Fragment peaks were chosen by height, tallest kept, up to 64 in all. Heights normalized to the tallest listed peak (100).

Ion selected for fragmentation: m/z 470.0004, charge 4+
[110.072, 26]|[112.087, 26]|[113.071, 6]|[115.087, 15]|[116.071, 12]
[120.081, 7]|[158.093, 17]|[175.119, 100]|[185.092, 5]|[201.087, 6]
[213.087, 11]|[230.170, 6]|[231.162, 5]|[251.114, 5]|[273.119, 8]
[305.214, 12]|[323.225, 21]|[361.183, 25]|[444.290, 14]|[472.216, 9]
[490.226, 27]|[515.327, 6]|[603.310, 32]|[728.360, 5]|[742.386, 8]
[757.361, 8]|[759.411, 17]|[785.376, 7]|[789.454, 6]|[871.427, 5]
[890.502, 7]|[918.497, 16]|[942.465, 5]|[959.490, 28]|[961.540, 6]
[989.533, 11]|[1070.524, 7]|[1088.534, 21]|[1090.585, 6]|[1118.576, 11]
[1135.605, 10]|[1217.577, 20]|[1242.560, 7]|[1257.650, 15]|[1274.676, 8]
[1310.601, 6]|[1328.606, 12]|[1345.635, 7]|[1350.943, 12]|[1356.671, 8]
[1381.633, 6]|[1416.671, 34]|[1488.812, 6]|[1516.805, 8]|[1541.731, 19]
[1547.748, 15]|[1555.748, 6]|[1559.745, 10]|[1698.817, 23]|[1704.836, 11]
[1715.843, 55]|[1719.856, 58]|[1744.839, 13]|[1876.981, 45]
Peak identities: 175.119 -> y1+; 361.183 -> y3+; 490.226 -> y4+; 603.310 -> y5+; 759.411 -> y6+; 959.490 -> y8+; 1088.534 -> y9+; 1217.577 -> y10+; 1345.635 -> y11+; 1416.671 -> y12+; 231.162 -> b1++; 789.454 -> b4+; 918.497 -> b5+; 989.533 -> b6+; 1118.576 -> b7+; 1274.676 -> b8+; 1516.805 -> b10+; 158.093 -> y1-NH3+; 273.119 -> y2-NH3+; 472.216 -> y4-H2O+; 742.386 -> y6-NH3+; 871.427 -> y7-NH3+; 942.465 -> y8-NH3+; 1070.524 -> y9-H2O+; 1328.606 -> y11-NH3+; 515.327 -> b2-NH3+; 1257.650 -> b8-NH3+; 890.502 -> a5+; 961.540 -> a6+; 1090.585 -> a7+; 1488.812 -> a10+; 1876.981 -> p+; 201.087 -> EA internal; 112.087 -> Imm-R-NH3; 305.214 -> cleaved tag
Peptide: (tmtpro)-RAQEEAERLEADR
Confidence: firm
Theoretical neutral mass: 1875.9723 Da; Mass error: +0.1 ppm; Share of listed intensity explained: 59%; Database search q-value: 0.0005; Protein match: Ezrin (EZR, P15311); Location: 381-393; Precursor neutral mass: 1875.972 Da

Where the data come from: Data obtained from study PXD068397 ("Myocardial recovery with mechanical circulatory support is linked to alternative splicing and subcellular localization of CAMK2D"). The sample is from Homo sapiens. Digestion protease: trypsin. MS/MS acquired on Q Exactive HF-X. The peak lists were processed by MaxQuant, which moves fragments of known charge to their 1+ m/z.